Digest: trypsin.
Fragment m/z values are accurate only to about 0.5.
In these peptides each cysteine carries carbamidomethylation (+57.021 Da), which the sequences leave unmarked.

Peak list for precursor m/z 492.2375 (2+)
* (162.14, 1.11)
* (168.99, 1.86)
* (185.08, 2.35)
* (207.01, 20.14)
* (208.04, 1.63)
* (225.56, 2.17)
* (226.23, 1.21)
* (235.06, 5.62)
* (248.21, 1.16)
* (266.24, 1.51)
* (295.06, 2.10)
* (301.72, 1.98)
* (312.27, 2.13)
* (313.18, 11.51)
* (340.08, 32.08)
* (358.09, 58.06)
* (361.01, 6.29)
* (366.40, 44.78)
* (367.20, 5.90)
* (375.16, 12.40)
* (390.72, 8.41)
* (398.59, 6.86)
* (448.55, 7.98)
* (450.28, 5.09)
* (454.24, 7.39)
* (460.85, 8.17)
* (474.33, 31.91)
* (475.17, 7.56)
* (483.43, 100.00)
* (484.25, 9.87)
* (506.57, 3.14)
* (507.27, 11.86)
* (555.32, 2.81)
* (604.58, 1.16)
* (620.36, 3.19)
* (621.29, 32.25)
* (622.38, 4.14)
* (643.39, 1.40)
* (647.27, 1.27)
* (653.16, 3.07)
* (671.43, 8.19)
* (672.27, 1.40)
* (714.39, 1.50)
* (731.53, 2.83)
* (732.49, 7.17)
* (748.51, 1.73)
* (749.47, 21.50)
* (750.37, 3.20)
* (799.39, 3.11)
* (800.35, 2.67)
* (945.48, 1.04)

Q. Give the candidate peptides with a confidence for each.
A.
  SFQNGHQR[Label:13C(6)15N(4)] (confident, 99%)

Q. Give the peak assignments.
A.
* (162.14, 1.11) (?)
* (168.99, 1.86) (?)
* (185.08, 2.35) (y1)
* (207.01, 20.14) (a2)
* (208.04, 1.63) (?)
* (225.56, 2.17) (?)
* (226.23, 1.21) (?)
* (235.06, 5.62) (b2)
* (248.21, 1.16) (?)
* (266.24, 1.51) (?)
* (295.06, 2.10) (?)
* (301.72, 1.98) (?)
* (312.27, 2.13) (?)
* (313.18, 11.51) (y2)
* (340.08, 32.08) (?)
* (358.09, 58.06) (?)
* (361.01, 6.29) (?)
* (366.40, 44.78) (?)
* (367.20, 5.90) (?)
* (375.16, 12.40) (y6^2+)
* (390.72, 8.41) (?)
* (398.59, 6.86) (?)
* (448.55, 7.98) (?)
* (450.28, 5.09) (y3)
* (454.24, 7.39) (?)
* (460.85, 8.17) (?)
* (474.33, 31.91) (?)
* (475.17, 7.56) (?)
* (483.43, 100.00) (precursor-H2O^2+)
* (484.25, 9.87) (?)
* (506.57, 3.14) (?)
* (507.27, 11.86) (y4)
* (555.32, 2.81) (?)
* (604.58, 1.16) (?)
* (620.36, 3.19) (?)
* (621.29, 32.25) (y5)
* (622.38, 4.14) (y5 13C)
* (643.39, 1.40) (?)
* (647.27, 1.27) (?)
* (653.16, 3.07) (?)
* (671.43, 8.19) (b6)
* (672.27, 1.40) (b6 13C)
* (714.39, 1.50) (?)
* (731.53, 2.83) (?)
* (732.49, 7.17) (y6-NH3)
* (748.51, 1.73) (?)
* (749.47, 21.50) (y6)
* (750.37, 3.20) (y6 13C)
* (799.39, 3.11) (b7)
* (800.35, 2.67) (?)
* (945.48, 1.04) (?)

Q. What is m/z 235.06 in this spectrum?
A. m/z 235.06 is due to b2, that is, the first 2 residues (SF), charge 1+.

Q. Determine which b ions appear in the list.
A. b2, b6 and b7.